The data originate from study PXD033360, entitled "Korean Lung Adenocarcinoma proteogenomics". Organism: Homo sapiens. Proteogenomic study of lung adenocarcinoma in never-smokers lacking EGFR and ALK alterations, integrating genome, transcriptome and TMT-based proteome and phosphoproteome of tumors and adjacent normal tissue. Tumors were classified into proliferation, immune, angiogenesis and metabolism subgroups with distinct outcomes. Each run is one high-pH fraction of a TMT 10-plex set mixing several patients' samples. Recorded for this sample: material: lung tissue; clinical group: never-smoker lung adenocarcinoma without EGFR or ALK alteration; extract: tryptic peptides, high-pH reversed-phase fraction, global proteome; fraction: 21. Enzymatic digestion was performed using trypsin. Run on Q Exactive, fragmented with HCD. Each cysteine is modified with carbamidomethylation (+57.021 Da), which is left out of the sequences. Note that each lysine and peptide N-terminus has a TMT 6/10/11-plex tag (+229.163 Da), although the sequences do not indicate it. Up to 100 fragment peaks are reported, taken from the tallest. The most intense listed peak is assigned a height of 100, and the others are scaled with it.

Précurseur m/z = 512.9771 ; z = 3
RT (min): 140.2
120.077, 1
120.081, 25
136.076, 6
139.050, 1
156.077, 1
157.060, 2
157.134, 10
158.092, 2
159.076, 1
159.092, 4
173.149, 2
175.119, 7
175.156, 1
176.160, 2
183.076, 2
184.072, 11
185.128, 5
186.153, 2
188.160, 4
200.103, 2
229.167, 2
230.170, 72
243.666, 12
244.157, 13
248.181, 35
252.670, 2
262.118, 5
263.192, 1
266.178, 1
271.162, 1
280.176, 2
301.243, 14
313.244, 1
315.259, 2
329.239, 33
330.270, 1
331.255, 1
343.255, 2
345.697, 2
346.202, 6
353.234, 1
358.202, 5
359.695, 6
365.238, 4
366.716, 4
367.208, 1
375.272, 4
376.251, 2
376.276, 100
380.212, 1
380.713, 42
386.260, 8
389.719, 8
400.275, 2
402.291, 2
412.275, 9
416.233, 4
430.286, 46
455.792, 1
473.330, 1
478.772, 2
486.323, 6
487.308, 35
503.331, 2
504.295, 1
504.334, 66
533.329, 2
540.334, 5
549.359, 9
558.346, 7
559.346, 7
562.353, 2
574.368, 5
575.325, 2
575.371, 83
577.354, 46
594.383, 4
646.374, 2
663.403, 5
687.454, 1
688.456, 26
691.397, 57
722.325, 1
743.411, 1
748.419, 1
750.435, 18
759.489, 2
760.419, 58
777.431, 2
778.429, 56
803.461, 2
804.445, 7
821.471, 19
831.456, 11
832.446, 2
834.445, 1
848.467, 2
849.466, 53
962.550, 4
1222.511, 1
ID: VTFNSALAQK - secure, 99%
Mods: only the fixed ones | Matched intensity: 77% | Cleavages seen: 9 of 9 | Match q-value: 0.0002 | Source protein: Integral membrane protein 2B (ITM2B, Q9Y287) | Precursor neutral mass: 1535.909 Da | Order not shown by the fragments: none
Assigned peaks: 120.081 = immonium F, 157.134 = AL-CO internal, 159.076 = SA internal, 185.128 = AL internal, 200.103 = AQ internal, 230.170 = cleaved tag, 244.157 = y2-NH3^2, 252.670 = y2^2, 262.118 = FN internal, 301.243 = a1, 329.239 = b1, 376.276 = y1, 402.291 = a2, 412.275 = b2-H2O, 430.286 = b2, 486.323 = y2-H2O, 487.308 = y2-NH3, 504.334 = y2, 549.359 = a3, 558.346 = y3-NH3, 559.346 = b3-H2O, 575.371 = y3, 577.354 = b3, 663.403 = a4, 688.456 = y4, 691.397 = b4, 750.435 = a5, 759.489 = y5, 760.419 = b5-H2O, 778.429 = b5, 821.471 = a6, 831.456 = b6-H2O, 832.446 = b6-NH3, 849.466 = b6, 962.550 = b7